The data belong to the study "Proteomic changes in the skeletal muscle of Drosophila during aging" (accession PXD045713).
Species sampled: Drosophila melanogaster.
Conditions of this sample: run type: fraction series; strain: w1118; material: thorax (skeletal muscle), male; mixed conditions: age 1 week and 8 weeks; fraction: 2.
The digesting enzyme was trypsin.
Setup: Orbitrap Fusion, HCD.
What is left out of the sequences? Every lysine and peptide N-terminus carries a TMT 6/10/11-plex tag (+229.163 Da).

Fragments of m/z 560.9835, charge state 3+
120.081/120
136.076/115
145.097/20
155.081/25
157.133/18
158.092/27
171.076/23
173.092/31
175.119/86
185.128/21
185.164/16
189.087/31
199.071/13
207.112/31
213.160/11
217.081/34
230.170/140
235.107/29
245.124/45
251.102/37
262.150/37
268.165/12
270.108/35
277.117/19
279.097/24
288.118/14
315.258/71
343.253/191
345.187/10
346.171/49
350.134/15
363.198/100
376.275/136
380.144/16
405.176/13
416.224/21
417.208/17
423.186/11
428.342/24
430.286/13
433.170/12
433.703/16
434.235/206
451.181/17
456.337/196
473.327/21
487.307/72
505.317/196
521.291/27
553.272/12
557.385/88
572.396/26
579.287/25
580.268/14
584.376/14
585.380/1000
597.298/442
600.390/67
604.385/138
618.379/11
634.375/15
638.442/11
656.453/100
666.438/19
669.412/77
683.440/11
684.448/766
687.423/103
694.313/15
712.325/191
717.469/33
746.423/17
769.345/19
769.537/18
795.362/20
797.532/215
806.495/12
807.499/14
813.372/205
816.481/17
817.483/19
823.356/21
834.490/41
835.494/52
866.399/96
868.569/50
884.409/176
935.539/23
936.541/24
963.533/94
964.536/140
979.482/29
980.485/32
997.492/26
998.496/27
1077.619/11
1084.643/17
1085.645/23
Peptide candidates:
* LIEVLATDYATSR (almost certain)
Chemical formula: C72[13C]4H126N17[15N]O24; Calculated mass: 1679.9297 Da; Precursor error: -0.6 ppm; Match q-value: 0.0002; Measured neutral mass: 1679.929 Da; Order not shown by the fragments: none
Interpreted peaks:
- immonium Y, 136.08
- int. AT-CO, 145.10
- int. AT-H2O, 155.08
- int. LA-CO, 157.13
- y1-NH3, 158.09
- int. TS-H2O, 171.08
- int. AT, 173.09
- y1, 175.12
- int. LA, 185.13
- int. VL-CO, 185.16
- int. TS, 189.09
- int. TD-H2O, 199.07
- int. YA-CO, 207.11
- int. VL, 213.16
- int. TD, 217.08
- cleaved tag, 230.17
- int. YA, 235.11
- y2-NH3, 245.12
- int. DY-CO, 251.10
- y2, 262.15
- int. ATD-H2O, 270.11
- int. DY, 279.10
- int. ATD, 288.12
- a1, 315.26
- b1, 343.25
- y3-H2O, 345.19
- y3-NH3, 346.17
- int. DYA, 350.13
- y3, 363.20
- int. TDY, 380.14
- y4-H2O, 416.22
- y4-NH3, 417.21
- int. YATS, 423.19
- a2, 428.34
- y8-H2O++, 433.70
- y4, 434.24
- int. ATDY, 451.18
- b2, 456.34
- a3, 557.39
- y5-H2O, 579.29
- y5-NH3, 580.27
- b3, 585.38
- y5, 597.30
- a4, 656.45
- b4-H2O, 666.44
- b4, 684.45
- y6-H2O, 694.31
- y6, 712.33
- a5, 769.54
- y7-H2O, 795.36
- b5, 797.53
- y7, 813.37
- y8-H2O, 866.40
- b6, 868.57
- y8, 884.41
- y9-H2O, 979.48
- y9-H2O isotope, 980.49
- y9, 997.49
- y9 isotope, 998.50
- b8, 1084.64
- b8 isotope, 1085.65